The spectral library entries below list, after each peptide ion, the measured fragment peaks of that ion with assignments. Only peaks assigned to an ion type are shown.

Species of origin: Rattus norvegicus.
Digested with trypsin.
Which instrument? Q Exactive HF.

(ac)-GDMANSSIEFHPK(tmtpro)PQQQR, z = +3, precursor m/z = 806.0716
<peaks>
110.071 10 Imm-H
175.119 5 y1
202.082 3 NS internal
215.066 5 b2
285.134 2 FH internal
305.214 2 intact tag
318.112 4 a3
328.096 2 b3-H2O
346.107 24 b3
414.177 2 EFH internal
417.144 15 b4
431.236 2 y3
530.362 4 PK(tmtpro) internal
531.187 2 b5
600.208 2 b6-H2O
618.219 5 b6
639.321 4 y5-NH3
656.347 29 y5
687.238 3 b7-H2O
800.327 2 b8-H2O
1027.041 3 y15-H2O 2+
1088.649 5 y6
1168.676 6 y7-NH3
1185.702 100 y7
1305.740 3 y8-NH3
1322.761 28 y8
1469.830 16 y9
1580.858 5 y10-H2O
1598.873 17 y10
1711.956 10 y11
1780.968 2 y12-H2O
1798.987 16 y12
1869.001 2 y13-NH3
1886.020 19 y13
1983.038 9 y14-NH3
2000.062 21 y14
2071.099 16 y15
2202.143 2 y16
</peaks>
Confidence in the match: 0.99

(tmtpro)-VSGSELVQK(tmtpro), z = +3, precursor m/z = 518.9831
<peaks>
199.071 4 SE-H2O internal
217.082 1 SE internal
226.163 3 y1 2+
228.134 2 VQ internal
305.214 6 intact tag
376.288 2 a1
404.283 12 b1
451.320 33 y1
491.315 5 b2
530.325 2 b3-H2O
548.336 10 b3
561.369 5 y2-H2O
562.351 28 y2-NH3
579.378 40 y2
607.373 3 a4
617.357 14 b4-H2O
635.368 16 b4
678.447 11 y3
736.416 14 a5
746.400 13 b5-H2O
764.410 100 b5
791.531 1 y4
849.499 7 a6
859.484 1 b6-H2O
877.494 34 b6
976.563 3 b7
</peaks>
Confidence in the match: 0.99

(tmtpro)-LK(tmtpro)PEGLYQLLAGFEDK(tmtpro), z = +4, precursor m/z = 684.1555
<peaks>
120.081 17 Imm-F
136.076 19 Imm-Y
177.102 5 GF-CO internal
205.097 1 GF internal
242.150 1 QL internal
249.123 2 FE-CO internal
277.118 2 FE internal
292.129 5 YQ internal
305.214 3 intact tag
418.298 2 b1
451.319 13 y1
566.346 18 y2
677.378 4 y3-H2O
688.330 2 PEGLYQ internal
695.389 16 y3
842.457 7 y4
850.600 12 b2
881.470 1 y5-H2O
899.478 17 y5
970.515 11 y6
1076.695 7 b4
1083.600 2 y7
1133.716 26 b5
1218.805 9 a6
1228.789 1 b6-H2O
1246.800 74 b6
1381.867 5 a7
1409.864 46 b7
1509.927 13 a8
1519.909 1 b8-H2O
1537.922 100 b8
1623.012 5 a9
1633.983 1 b9-NH3
1651.005 42 b9
1764.088 6 b10
1835.127 2 b11
1892.148 2 b12
</peaks>
Confidence in the match: 0.99

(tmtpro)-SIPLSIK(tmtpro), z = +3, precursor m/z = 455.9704
<peaks>
173.128 12 LS-CO internal
183.149 6 IP-CO internal
201.123 2 LS internal
211.144 3 IP internal
280.165 7 PLS-H2O internal
298.176 3 PLS internal
305.214 4 intact tag
364.251 3 a1
434.291 1 y1-NH3
451.320 58 y1
477.335 13 a2
487.320 10 b2-H2O
505.330 100 b2
564.404 14 y2
602.383 6 b3
633.425 2 y3-H2O
651.436 28 y3
687.473 4 a4
715.467 10 b4
746.510 1 y4-H2O
764.519 5 y4
774.502 2 a5
802.499 5 b5
843.562 1 y5-H2O
</peaks>
Confidence in the match: 0.95
Other contenders: (tmtpro)-SLPLSLK(tmtpro), probability 0.05